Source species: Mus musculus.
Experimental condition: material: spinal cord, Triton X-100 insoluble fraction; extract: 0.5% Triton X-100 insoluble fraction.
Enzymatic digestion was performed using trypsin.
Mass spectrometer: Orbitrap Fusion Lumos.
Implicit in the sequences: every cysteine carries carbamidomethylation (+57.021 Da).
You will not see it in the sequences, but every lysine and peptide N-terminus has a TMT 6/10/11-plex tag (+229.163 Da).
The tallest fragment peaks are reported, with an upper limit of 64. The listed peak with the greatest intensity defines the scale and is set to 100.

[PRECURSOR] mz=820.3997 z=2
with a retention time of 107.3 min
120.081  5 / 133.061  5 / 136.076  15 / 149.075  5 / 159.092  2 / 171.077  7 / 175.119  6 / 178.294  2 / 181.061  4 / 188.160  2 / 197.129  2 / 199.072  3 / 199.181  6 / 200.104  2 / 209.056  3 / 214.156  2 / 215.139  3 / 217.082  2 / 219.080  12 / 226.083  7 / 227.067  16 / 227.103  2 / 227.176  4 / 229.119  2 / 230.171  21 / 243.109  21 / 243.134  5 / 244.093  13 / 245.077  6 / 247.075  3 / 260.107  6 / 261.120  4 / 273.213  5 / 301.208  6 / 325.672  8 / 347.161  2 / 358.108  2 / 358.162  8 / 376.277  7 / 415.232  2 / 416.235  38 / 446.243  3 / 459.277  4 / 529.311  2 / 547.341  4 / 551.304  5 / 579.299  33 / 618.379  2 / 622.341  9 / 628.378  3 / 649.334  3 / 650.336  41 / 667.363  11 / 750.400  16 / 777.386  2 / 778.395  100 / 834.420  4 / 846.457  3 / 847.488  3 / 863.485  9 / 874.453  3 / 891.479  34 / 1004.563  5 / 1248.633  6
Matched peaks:
778.395  b5
650.336  b4
416.235  b2
891.479  b6
579.299  b3
243.109  y2-18
230.171  cleaved tag
227.067  int ED-18
750.400  a5
136.076  imm. Y
244.093  y2-17
219.080  int DM-28
863.485  a6
622.341  a4
358.162  int LED
260.107  int MQ
1248.633  b9
199.181  int LL-28
301.208  b1
245.077  int ED
551.304  a3
133.061  y1
243.134  int LE
1004.563  b7
273.213  a1
227.176  int LL
261.120  y2
247.075  int DM
874.453  b6-17
215.139  int LE-28
217.082  int ED-28
200.104  int AQ
Best candidate: ADYAQLLEDMQN
How sure: 99%
Runners-up: none close
Formula: C67[13C]4H111N16[15N]O25S | Precursor mass error: +5.3 ppm | Explained intensity: 80% | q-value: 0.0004 | From protein: V-type proton ATPase catalytic subunit A (Atp6v1a, P50516) | Protein positions: 599-610 | Taxon: Mus musculus | Residues the ladder does not order: E8-D9